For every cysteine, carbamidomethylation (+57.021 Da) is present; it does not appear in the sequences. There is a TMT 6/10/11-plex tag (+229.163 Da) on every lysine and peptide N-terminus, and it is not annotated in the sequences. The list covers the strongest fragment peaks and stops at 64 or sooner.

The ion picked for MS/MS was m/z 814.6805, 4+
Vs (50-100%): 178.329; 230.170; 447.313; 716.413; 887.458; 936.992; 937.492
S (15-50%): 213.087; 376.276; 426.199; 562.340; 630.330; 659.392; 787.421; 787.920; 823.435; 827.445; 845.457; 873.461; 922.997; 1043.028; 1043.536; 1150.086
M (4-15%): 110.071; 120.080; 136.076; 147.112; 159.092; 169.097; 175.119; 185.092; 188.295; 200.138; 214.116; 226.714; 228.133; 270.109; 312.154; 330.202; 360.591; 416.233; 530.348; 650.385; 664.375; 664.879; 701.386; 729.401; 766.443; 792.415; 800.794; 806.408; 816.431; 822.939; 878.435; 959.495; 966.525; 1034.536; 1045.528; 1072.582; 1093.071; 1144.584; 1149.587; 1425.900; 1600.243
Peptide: ADVDVSGPKMDAEVPDVNIEGPDAK
Confidence: 99%
Not ruled out: -
PTMs: only the fixed ones | Matched intensity: 75% | Bond coverage: 17 of 24 | From protein: Neuroblast differentiation-associated protein AHNAK (AHNAK, Q09666) | Position in protein: 1409-1433 | Protein's organism: Homo sapiens
Explained peaks: 376.276: y(1), 447.313: y(2), 562.340: y(3), 659.392: y(4), 330.202: y(4)++, 716.413: y(5), 845.457: y(6), 1072.582: y(8), 416.233: b(2), 630.330: b(4), 729.401: b(5), 816.431: b(6), 787.421: b(11)++, 822.939: b(12)++, 887.458: b(13)++, 936.992: b(14)++, 1043.028: b(16)++, 1149.587: b(18)++, 827.445: y(6)-H2O, 185.092: internal PD-CO, 200.138: internal NI-CO, 213.087: internal PD, 228.133: internal NI, 270.109: internal GPD, 312.154: internal VPD, 426.199: internal PDVN, 701.386: internal PKMD, 230.170: tag ion, 787.920: b(11)++ iso1, 823.435: b(12)++ iso1, 937.492: b(14)++ iso1, 1043.536: b(16)++ iso1

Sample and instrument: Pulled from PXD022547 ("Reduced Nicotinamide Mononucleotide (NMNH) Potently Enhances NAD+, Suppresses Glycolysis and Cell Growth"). Organism: Homo sapiens. Sample conditions: material: cultured cells. Digestion: trypsin. Spectra were acquired by HCD fragmentation; the instrument was Orbitrap Fusion Lumos.